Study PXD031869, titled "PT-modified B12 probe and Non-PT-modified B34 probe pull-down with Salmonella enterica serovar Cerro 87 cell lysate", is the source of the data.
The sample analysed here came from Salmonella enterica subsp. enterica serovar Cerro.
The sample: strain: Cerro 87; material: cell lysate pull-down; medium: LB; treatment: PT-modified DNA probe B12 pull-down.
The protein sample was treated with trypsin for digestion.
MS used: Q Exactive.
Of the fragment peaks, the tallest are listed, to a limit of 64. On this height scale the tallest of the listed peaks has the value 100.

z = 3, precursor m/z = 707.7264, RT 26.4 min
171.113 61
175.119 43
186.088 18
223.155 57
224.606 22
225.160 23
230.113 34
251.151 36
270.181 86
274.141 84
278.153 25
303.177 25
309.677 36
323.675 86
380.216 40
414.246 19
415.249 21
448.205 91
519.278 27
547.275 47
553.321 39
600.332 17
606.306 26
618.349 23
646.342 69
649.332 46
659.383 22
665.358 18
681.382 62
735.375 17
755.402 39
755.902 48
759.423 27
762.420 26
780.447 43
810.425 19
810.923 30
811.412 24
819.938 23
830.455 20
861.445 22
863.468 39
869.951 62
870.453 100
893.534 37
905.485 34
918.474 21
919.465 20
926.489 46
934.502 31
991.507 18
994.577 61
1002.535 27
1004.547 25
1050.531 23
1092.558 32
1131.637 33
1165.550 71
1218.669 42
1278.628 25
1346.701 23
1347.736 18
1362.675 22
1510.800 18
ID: IGVITQYQSHTLVQHIQR
Match confidence: 0.99
Other possibilities: -
Modified residues: none
Formula: C94H153N29O27
Theoretical neutral mass: 2120.1491 Da
Mass error: +3.9 ppm
Assignments:
- 175.12: y1
- 303.18: y2
- 553.32: y4
- 681.38: y5
- 780.45: y6
- 893.53: y7
- 994.58: y8
- 1131.64: y9
- 1218.67: y10
- 755.40: y12²⁺
- 869.95: y14²⁺
- 926.49: y15²⁺
- 1004.55: y17²⁺
- 171.11: b2
- 270.18: b3
- 665.36: y11-NH3²⁺
- 810.43: y13-H2O²⁺
- 810.92: y13-NH3²⁺
- 861.45: y14-NH3²⁺
- 606.31: b11-NH3²⁺
- 755.90: y12²⁺ 13C
- 870.45: y14²⁺ 13C